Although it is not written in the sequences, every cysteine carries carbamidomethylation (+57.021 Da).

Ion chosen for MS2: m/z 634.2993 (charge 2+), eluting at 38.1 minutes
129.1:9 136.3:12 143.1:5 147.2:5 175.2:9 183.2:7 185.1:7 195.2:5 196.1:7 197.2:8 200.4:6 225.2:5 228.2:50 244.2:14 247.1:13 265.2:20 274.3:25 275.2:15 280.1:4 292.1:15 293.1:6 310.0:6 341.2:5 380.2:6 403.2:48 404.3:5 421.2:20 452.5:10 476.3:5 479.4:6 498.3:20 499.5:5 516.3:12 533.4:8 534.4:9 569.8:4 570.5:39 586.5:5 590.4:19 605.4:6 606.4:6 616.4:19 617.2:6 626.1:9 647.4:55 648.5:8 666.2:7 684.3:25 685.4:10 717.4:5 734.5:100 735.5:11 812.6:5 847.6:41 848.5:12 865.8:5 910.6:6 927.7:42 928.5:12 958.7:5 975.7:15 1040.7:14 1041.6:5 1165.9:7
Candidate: EYQLSGGGSDVR [very strong]
PTMs: none
Theoretical neutral mass: 1266.5840 Da
Precursor mass error: +0.0 ppm
Matched intensity: 47%
Backbone bonds with an ion: 9 of 11
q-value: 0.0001
Protein's organism: Deinococcus radiodurans
Observed mass: 1266.584 Da
Residues the ladder does not order: E1-Y2, S9-D10
Fragment assignments:
y1+ 175.2
y2+ 274.3
y4+ 476.3
y5+ 533.4
y6+ 590.4
y7+ 647.4
y8+ 734.5
y9+ 847.6
y10+ 975.7
b3+ 421.2
b4+ 534.4
b7+ 735.5
b3-H2O+ 403.2
a2+ 265.2
b4-H2O+ or y5-NH3+ 516.3
immonium Y 136.3
y7+ iso1 648.5
y9+ iso1 848.5

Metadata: The protein sample was treated with trypsin for digestion. The peptide ions were fragmented by HCD. Fragments were measured at unit resolution, so match them within 0.5 m/z.